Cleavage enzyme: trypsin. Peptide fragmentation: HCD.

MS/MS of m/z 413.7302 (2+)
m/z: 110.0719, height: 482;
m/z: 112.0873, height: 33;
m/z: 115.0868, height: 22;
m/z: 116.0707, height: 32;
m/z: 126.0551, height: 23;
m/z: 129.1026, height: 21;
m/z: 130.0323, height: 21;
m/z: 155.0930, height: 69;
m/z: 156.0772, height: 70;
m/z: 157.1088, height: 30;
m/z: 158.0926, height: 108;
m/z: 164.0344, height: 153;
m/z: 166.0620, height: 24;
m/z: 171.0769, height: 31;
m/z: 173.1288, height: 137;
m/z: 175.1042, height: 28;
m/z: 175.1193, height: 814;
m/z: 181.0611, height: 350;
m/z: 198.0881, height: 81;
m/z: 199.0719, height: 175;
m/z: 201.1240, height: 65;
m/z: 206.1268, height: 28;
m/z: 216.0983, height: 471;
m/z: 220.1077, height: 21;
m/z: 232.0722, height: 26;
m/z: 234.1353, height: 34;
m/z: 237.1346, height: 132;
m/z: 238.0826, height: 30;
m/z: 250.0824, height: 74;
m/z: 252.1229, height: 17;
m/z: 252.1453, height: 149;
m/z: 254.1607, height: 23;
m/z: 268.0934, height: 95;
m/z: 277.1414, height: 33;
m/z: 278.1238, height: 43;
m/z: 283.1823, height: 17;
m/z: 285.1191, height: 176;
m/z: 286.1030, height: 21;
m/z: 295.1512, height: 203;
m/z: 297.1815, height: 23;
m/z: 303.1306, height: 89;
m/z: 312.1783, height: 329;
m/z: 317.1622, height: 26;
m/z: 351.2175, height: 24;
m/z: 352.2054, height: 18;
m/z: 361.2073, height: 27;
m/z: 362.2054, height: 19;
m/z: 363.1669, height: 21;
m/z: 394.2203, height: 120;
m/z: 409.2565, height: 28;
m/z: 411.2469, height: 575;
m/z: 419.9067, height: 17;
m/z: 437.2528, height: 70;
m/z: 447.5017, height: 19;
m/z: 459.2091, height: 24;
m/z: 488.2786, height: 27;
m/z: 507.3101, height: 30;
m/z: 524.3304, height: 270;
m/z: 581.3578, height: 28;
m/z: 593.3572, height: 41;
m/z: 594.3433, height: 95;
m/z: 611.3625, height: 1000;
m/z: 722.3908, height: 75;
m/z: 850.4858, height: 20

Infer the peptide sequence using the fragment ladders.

The precursor's neutral mass is 825.446 Da, given m/z 413.7302 and charge 2+.

y ions, from the C-terminus, starting at water plus a proton (19.018):
y1 175.1193: +156.1015 = R
y2 312.1783: +137.0590 = H
y3 411.2469: +99.0686 = V
y4 524.3304: +113.0835 = L/I
y5 611.3625: +87.0321 = S
Intact peptide (MH+) less the final y ion: 215.09 = maybe N + T, or Q + S; order not shown

b ions: N-terminus first, starting mass one proton (1.007):
b2 216.0983: +215.0910 = maybe N + T, or Q + S; order not shown
b3 303.1306: +87.0323 = S

Sequence with mass gaps: <gap 215.0910>SLVHR. L stands for leucine or isoleucine, which have the same mass.

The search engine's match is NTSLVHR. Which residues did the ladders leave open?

- NT: calculated 215.091, observed 215.0910
Whole peptide: calculated 825.446 Da, measured 825.446.

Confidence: very strong
Peaks accounted for: 110.0719 (imm H) | 112.0873 (imm R-NH3) | 157.1088 (y1-H2O) | 158.0926 (y1-NH3) | 173.1288 (internal SL-CO) | 175.1193 (y1) | 198.0881 (b2-H2O) | 199.0719 (b2-NH3) | 201.1240 (internal SL) | 216.0983 (b2) | 237.1346 (internal VH) | 285.1191 (b3-H2O) | 286.1030 (b3-NH3) | 295.1512 (y2-NH3) | 297.1815 (y5-H2O^2+) | 303.1306 (b3) | 312.1783 (y2) | 394.2203 (y3-NH3) | 411.2469 (y3) | 437.2528 (internal SLVH) | 507.3101 (y4-NH3) | 524.3304 (y4) | 593.3572 (y5-H2O) | 611.3625 (y5)